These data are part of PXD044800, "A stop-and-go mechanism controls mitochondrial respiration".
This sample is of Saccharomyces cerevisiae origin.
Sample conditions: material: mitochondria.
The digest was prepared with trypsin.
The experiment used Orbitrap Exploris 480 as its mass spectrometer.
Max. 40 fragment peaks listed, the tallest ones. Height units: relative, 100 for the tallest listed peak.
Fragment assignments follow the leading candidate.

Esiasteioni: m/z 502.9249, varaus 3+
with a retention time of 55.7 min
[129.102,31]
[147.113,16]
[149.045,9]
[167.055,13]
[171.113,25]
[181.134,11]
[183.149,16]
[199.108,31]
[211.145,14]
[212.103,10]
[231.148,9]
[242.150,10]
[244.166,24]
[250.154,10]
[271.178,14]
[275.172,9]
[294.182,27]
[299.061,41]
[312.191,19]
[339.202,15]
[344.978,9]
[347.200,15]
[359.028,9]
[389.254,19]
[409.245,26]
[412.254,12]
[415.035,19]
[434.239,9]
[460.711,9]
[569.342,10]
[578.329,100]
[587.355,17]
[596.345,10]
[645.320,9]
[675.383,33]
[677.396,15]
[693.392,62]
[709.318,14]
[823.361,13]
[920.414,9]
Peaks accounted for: y1+ at 147.113 | y2+ at 275.172 | y6+ at 709.318 | y7+ at 823.361 | y8+ at 920.414 | y8++ at 460.711 | b3+ at 389.254 | b5+ at 587.355 | b5++ at 294.182 | y1-H2O+ at 129.102 | y6-CH4SO+ at 645.320 | b5-H2O+ at 569.342
First choice: KIFPTPNGEM(+15.99)TQK
Est. probability: 0.99
Competing matches: none found
Modifications: oxidation on M10
Formula: C66H107N17O21S
Mass error: -1.3 ppm
Matched intensity: 24%
Backbone bonds with an ion: 6 of 12
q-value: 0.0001
Source protein: Mitochondrial 2-oxodicarboxylate carrier 1 (ODC1, Q03028)
Species: Saccharomyces cerevisiae
Measured neutral mass: 1505.753 Da
Stretches of unproven order: K1-F3, P4-T5, G8-T11